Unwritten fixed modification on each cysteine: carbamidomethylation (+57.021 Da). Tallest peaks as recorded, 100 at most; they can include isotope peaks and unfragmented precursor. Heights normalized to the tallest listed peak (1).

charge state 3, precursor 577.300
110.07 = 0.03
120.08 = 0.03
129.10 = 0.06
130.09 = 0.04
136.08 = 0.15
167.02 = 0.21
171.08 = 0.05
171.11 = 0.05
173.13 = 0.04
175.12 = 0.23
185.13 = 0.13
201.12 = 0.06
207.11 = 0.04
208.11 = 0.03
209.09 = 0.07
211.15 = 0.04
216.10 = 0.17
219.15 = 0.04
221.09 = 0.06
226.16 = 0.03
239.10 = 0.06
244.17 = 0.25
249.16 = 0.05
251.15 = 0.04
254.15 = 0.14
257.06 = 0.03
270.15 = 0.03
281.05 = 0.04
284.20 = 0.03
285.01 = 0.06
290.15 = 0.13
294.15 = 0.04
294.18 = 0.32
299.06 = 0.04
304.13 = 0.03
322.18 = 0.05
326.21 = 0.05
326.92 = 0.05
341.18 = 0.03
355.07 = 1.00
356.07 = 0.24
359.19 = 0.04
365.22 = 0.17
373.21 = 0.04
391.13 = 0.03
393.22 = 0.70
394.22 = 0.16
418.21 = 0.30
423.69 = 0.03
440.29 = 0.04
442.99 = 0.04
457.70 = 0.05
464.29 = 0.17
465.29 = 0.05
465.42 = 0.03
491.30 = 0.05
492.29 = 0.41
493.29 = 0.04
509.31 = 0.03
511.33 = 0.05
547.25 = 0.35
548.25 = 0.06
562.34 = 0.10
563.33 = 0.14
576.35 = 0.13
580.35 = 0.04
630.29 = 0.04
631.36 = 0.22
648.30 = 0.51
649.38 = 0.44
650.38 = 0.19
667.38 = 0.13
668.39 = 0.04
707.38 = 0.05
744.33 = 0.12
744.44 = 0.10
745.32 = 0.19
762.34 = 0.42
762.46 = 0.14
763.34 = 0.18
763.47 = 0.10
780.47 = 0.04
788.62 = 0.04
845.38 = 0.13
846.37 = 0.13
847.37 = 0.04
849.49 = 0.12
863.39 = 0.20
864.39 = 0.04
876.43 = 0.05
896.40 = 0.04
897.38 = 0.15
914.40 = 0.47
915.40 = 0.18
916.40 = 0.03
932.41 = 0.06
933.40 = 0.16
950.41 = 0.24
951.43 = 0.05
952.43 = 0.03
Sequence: QPIAVASLSTNTEQDR (confidence 0.99)
Molecular formula: C71H120N22O28 | Theoretical neutral mass: 1728.8642 Da | Intensity explained: 57% | Bond coverage: 11 of 15 | Source protein: Protein FAM117B (FAM117B, Q6P1L5) | Position in protein: 548-563 | Precursor neutral mass: 1728.878 Da | Order taken from the database: Q1-V5
Fragment assignments: int(AV) = 171.11, int(SL-28) = 173.13, y1 = 175.12, int(IA) = 185.13, int(SL) = 201.12, b2-18 = 208.11, b2-17 = 209.09, int(PI) = 211.15, int(TN) = 216.10, int(IAV) = 284.20, y2 = 290.15, b3-17 = 322.18, int(ASLS) = 359.19, b4-17 = 393.22, b4-17+i = 394.22, y3 = 418.21, y7-17^2 = 423.69, b5-18 = 491.30, b5-17 = 492.29, b5-17+i = 493.29, b5 = 509.31, y4 = 547.25, y4+i = 548.25, b6-18 = 562.34, b6-17 = 563.33, b6 = 580.35, y5-18 = 630.29, y5 = 648.30, b7-18 = 649.38, b7-18+i = 650.38, b7 = 667.38, b7+i = 668.39, y6-18 = 744.33, y6-17 = 745.32, y6 = 762.34, b8-18 = 762.46, y6+i = 763.34, b8-18+i = 763.47, b8 = 780.47, y7-18 = 845.38, y7-17 = 846.37, y7-17+i = 847.37, b9-18 = 849.49, y7 = 863.39, y7+i = 864.39, y8-18 = 932.41, y8-17 = 933.40, y8 = 950.41

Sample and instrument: Source organism: Homo sapiens. Frag. method: HCD.